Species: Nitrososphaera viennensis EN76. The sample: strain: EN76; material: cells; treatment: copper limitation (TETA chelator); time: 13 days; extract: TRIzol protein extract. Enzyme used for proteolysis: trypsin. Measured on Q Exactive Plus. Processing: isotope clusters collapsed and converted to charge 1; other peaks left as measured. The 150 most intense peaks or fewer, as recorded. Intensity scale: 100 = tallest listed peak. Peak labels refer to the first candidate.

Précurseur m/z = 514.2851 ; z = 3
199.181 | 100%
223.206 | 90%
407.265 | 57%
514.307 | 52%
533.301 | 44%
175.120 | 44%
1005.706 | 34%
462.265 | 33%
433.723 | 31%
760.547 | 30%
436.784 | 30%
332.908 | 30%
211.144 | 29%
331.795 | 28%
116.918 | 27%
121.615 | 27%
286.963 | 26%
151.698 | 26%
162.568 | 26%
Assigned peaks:
m/z 175.12: y1
m/z 199.18: a2
m/z 407.27: PPLV internal
m/z 462.27: y4
m/z 533.30: y5
Match: LLPPLVMDEATVSR
Est. probability: 0.60
Precursor neutral mass: 1539.833 Da